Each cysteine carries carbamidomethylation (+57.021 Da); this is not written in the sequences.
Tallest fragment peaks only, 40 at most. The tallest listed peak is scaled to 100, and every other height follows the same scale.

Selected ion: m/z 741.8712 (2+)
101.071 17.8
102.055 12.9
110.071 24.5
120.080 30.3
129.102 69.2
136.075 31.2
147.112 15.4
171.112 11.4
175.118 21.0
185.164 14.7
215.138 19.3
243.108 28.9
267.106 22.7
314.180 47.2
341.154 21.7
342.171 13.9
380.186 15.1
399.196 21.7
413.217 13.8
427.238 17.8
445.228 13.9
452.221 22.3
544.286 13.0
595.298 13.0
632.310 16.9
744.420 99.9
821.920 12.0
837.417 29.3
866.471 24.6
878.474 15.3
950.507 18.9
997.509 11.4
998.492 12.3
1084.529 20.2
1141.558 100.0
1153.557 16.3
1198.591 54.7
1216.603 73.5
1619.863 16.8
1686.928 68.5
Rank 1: GGAGVGSMTK[Lactyl]IYGGR
Confidence: moderate, 70%
Next best: n/a
Peak assignments: 175.118 [y_1], 452.221 [y_4], 866.471 [y_7], 997.509 [y_8], 1084.529 [y_9], 1141.558 [y_10], 243.108 [b_4], 342.171 [b_5], 399.196 [b_6], 314.180 [a_5], 136.075 [imm Y]

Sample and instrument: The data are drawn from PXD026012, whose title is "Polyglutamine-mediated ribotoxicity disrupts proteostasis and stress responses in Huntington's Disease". The study covers Homo sapiens and Mus musculus. Sample conditions: method: HCD, Orbitrap MS/MS peak list (MaxQuant). Cleavage enzyme: trypsin. These are deconvoluted peaks, so an ion of higher charge, the precursor included, can appear at its 1+ m/z.